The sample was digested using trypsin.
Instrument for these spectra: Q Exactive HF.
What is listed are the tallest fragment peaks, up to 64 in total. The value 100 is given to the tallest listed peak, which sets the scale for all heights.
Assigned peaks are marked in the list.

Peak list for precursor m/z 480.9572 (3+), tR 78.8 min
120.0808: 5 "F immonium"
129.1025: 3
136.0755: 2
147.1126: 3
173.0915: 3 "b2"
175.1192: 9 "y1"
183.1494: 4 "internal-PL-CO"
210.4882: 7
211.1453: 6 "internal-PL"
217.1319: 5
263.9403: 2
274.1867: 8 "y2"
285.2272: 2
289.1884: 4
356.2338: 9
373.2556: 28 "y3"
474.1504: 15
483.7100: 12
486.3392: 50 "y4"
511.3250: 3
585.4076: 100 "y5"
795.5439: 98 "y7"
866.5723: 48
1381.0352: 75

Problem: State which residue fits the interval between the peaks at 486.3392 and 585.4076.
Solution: The gap equals 99.0684 and corresponds to valine (V), which has a residue mass of 99.0684.

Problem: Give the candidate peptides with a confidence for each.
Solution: ATTGPFAPLVIVVR, near certain, 99%

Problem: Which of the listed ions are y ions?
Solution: y1, y2, y3, y4, y5 and y7.

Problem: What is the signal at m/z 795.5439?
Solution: m/z 795.5439 is identified as y7, representing the last 7 residues (PLVIVVR), charge 1+.

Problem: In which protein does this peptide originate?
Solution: Uncharacterized protein (CHLRE_05g242400v5, A8I547), residues 73 to 86.

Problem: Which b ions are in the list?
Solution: b2.